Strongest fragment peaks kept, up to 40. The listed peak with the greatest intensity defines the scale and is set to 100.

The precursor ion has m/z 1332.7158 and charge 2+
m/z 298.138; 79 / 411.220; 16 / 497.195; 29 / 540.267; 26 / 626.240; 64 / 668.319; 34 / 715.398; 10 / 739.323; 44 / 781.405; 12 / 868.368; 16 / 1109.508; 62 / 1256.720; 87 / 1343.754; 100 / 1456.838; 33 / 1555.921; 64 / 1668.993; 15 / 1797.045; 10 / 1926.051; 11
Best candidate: (+27.99)-NADPAELEQIVLSPAFILAAESLPK
Certainty: possible
Neutral mass: 2663.417 Da
Fragment annotation:
m/z 298.138; 79 = internal-PAE / 411.220; 16 = internal-PAEL / 497.195; 29 = b5 / 540.267; 26 = internal-PAELE / 626.240; 64 = b6 / 668.319; 34 = internal-PAELEQ / 715.398; 10 = y7 / 739.323; 44 = b7 / 781.405; 12 = unknown / 868.368; 16 = b8 / 1109.508; 62 = b10 / 1256.720; 87 = y12 / 1343.754; 100 = y13 / 1456.838; 33 = y14 / 1555.921; 64 = y15 / 1668.993; 15 = y16 / 1797.045; 10 = y17 / 1926.051; 11 = unknown

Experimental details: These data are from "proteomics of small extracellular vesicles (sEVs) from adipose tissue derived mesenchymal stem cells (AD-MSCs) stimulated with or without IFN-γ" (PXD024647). The specimen is from Homo sapiens. Passage 4 cells conditioned serum-free 48 h; supernatant cleared, 0.22 µm filtered, ultracentrifuged at 210,000 g and PBS-washed; DTT/iodoacetamide, trypsin digestion; nanoLC (L-column2 ODS, 50 cm) on Q Exactive Plus, Mascot and Scaffold spectral counting. Sample conditions: strain: adipose tissue-derived mesenchymal stem cells (passage 4); material: small extracellular vesicles from culture supernatant; treatment: none (control); medium: serum-free advanced DMEM with GlutaMAX; time: 48 h conditioning; extract: ultracentrifugation-enriched small extracellular vesicles, tryptic digest. Digestion of the proteins employed trypsin.